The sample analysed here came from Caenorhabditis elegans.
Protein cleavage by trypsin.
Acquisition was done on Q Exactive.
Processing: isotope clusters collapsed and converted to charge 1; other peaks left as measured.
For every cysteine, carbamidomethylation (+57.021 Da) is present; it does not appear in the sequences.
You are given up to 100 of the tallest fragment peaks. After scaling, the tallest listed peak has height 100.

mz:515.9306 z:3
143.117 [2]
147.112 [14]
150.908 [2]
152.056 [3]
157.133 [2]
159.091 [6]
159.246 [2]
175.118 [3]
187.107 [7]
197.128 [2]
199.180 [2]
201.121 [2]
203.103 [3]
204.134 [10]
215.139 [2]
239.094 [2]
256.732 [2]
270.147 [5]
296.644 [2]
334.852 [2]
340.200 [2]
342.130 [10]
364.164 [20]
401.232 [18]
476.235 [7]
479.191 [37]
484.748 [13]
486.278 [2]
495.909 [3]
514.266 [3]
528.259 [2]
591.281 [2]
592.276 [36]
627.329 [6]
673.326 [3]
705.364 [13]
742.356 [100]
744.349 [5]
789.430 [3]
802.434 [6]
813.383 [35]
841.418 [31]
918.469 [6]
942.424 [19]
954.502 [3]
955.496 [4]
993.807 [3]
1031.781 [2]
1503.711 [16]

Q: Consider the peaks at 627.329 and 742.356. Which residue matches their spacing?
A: That is a gap of 115.027, so it matches aspartate (D) (residue mass 115.027).

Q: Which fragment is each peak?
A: 147.112 = y1 +K, 204.134 = y2 +G, 364.164 = y3 +C, 479.191 = y4 +N[Deamidated], 592.276 = y5 +I, 296.644 = y5^2, 705.364 = y6 +I, 401.232 = b3 +RIM, 201.121 = b3^2, 627.329 = b5 +PE, 742.356 = b6 +D, 841.418 = b7 +V, 954.502 = b8 +I, 187.107 = y2-NH3, 342.130 = int(PED)

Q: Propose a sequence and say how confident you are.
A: RIMPEDVIIN[Deamidated]CGK, probability 0.99

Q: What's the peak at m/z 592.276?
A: m/z 592.276 is y5: the last 5 residues (INCGK), charge 1+.

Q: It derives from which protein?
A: DNA topoisomerase 1 (top-1, O17966), residues 418 to 430.

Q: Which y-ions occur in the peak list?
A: y1, y2, y3, y4, y5 and y6.

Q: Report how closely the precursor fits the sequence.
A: m/z calculated: 515.9303. Resulting error: +0.6 ppm.